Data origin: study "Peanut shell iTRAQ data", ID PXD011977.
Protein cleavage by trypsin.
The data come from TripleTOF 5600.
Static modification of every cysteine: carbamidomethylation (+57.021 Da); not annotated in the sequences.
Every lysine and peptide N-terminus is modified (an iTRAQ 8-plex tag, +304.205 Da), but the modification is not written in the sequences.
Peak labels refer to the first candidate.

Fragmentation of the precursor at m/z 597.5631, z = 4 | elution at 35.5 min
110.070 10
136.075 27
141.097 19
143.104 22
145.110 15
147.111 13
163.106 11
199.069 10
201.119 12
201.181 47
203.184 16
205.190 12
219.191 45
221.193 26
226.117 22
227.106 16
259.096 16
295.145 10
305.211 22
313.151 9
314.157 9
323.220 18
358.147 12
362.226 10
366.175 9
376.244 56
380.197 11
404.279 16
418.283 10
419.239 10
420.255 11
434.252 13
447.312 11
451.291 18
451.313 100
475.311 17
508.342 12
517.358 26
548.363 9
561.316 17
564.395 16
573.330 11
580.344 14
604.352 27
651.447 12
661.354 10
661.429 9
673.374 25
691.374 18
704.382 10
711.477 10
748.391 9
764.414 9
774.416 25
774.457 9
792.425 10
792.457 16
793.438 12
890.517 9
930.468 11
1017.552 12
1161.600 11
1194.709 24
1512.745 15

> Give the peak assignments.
[(451.313, "y1"), (711.477, "y3"), (376.244, "b1"), (475.311, "b2"), (604.352, "b3"), (691.374, "b4"), (792.425, "b5"), (1017.552, "b7"), (673.374, "b4-H2O"), (774.416, "b5-H2O"), (447.312, "a2"), (313.151, "int. PQS"), (305.211, "tag ion")]

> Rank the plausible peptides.
1. AVESTPQSASGIEDLFK (confidence 0.98)

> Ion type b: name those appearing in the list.
b1, b2, b3, b4, b5 and b7.

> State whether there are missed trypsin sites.
None.